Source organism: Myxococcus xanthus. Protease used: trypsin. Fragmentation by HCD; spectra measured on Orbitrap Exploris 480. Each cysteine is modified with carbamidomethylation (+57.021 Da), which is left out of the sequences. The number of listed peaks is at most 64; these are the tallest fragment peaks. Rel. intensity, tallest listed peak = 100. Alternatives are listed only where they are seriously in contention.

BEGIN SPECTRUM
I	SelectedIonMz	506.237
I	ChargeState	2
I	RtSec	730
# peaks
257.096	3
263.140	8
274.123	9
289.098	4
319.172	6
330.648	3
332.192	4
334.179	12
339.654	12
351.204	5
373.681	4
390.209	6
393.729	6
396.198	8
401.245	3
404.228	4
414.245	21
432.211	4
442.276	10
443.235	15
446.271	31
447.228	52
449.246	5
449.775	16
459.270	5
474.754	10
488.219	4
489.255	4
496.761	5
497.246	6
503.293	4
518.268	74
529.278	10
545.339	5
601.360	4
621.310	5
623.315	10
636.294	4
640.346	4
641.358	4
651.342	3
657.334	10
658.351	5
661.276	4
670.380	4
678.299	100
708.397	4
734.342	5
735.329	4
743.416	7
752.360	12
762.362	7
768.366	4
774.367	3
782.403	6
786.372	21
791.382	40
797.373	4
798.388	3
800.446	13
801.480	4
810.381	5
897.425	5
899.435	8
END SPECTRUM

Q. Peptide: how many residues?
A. 10 residues in total.

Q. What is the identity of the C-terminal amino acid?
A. That is arginine (R).

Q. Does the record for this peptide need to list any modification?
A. No, none to report.

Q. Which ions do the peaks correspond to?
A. 274.123 is int. LC, 289.098 is int. CAG, 319.172 is y3, 330.648 is y7-H2O(2+), 334.179 is b3, 339.654 is y7(2+), 390.209 is y4, 396.198 is y8(2+), 447.228 is y5, 518.268 is y6, 661.276 is y7-NH3, 678.299 is y7, 791.382 is y8

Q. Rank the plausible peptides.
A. GYLCAGASGR
Certainty: high, 99%

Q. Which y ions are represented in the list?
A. y3, y4, y5, y6, y7 and y8.

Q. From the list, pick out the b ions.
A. b3.

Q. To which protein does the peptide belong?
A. FAD-dependent oxidoreductase (BHS09_19475, A0AAE6G1N2), residues 151 to 160 (shared; other genes: 1).